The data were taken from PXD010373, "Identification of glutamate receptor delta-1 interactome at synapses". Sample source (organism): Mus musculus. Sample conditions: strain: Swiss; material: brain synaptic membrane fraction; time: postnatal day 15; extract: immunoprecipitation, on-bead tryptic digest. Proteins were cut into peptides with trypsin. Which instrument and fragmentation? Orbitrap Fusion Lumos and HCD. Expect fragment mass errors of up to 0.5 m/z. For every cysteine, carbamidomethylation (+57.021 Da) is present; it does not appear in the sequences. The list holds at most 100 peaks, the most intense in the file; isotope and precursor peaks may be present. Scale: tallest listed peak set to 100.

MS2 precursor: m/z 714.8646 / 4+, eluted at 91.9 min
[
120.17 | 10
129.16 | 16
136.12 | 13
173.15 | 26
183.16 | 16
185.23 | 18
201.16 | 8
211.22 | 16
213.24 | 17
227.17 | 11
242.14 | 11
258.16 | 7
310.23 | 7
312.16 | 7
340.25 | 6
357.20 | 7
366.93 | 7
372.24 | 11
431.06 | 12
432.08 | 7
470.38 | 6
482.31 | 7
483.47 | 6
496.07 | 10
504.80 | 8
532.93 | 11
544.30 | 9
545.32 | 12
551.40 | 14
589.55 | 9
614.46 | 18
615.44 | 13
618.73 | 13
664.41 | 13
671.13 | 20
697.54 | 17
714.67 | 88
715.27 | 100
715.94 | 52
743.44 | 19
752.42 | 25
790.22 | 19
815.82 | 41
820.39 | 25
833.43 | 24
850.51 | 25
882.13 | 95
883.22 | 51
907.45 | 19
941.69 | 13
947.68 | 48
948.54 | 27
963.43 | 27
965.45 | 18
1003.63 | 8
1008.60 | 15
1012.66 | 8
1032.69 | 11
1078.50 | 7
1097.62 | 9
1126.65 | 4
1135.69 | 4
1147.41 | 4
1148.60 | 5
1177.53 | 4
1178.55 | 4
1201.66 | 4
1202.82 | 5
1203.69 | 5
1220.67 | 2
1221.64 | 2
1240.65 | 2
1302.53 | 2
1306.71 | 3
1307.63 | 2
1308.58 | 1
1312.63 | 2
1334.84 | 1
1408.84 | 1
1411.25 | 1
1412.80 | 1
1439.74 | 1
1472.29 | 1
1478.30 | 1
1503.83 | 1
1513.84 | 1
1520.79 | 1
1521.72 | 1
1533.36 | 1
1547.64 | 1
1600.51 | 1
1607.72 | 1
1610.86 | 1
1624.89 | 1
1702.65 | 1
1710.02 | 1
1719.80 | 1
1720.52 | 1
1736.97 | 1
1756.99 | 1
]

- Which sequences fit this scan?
  VILQPLEGIMGSDYINANYVDGYRR
Posterior probability: 0.99

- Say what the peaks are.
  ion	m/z
y15++	882.13
y16++	947.68
b15++	815.82
b9	963.43
y12++	752.42
b8	850.51
b8-NH3	833.43
y11++	671.13
y12-H2O++	743.44
a2	185.23
y10++	614.46
b18++	965.45
b2	213.24
y4 or b5	551.40
b6	664.41
imm(Y)	136.12
y18++	1032.69
b9++	482.31
b12-NH3	1221.64
b12-H2O	1220.67
y12	1503.83

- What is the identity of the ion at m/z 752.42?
  Peak at m/z 752.42, assigned y12++: the last 12 residues (YINANYVDGYRR), charge 2+.

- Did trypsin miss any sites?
  The count is 1, after R24.